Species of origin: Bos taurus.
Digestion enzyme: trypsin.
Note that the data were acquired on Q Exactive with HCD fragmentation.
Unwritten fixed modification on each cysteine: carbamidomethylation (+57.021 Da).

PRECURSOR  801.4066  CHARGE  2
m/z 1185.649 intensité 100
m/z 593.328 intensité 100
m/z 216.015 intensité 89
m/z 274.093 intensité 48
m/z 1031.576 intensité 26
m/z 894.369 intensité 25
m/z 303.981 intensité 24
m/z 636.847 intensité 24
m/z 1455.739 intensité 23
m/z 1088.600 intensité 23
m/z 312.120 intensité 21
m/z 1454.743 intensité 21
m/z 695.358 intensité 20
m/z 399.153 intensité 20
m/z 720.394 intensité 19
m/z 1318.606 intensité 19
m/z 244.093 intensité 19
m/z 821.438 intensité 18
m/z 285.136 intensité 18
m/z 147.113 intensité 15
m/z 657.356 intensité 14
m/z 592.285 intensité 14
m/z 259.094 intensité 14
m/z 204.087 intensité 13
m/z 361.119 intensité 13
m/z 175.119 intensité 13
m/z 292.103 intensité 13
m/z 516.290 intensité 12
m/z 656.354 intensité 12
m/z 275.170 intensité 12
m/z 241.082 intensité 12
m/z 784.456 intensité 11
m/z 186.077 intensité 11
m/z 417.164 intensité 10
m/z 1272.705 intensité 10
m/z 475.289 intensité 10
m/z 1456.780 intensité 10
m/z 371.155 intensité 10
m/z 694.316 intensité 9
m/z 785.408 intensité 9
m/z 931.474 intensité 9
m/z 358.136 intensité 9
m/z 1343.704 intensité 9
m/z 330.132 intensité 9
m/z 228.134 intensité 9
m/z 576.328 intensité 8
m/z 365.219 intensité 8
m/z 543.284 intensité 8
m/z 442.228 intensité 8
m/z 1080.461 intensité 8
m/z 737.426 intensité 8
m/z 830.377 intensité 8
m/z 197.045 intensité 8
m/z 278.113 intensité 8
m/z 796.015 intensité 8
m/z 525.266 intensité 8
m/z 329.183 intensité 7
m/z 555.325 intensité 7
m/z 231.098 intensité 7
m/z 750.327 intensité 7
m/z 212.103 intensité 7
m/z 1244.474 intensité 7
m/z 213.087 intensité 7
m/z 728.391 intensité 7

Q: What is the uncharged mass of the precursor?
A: 1600.799 Da, calculated as (m/z − 1.00728) × 2.

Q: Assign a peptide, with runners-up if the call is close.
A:
  EEASPGPLTSSTGIAGK (confidence 0.99)

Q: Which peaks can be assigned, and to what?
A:
y1	147.113
a2	231.098
b2-H2O	241.082
b2	259.094
y3	275.170
b3-H2O	312.120
b3	330.132
int PGPL	365.219
b4-H2O	399.153
b4	417.164
y11 2+	516.290
y13 2+	593.328
y14 2+	636.847
y8	720.394
y9	821.438
y11	1031.576
y12	1088.600
y13	1185.649
y15	1343.704
y16-H2O	1454.743
y16-NH3	1455.739

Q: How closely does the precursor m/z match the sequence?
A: Since the calculated m/z is 801.4045, the error works out to +2.6 ppm.

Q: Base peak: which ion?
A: The signal at m/z 1185.649 is annotated y13: the last 13 residues (PGPLTSSTGIAGK), charge 1+.

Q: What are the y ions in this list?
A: y1, y3, y8, y9, y11, y12, y13, y14 and y15.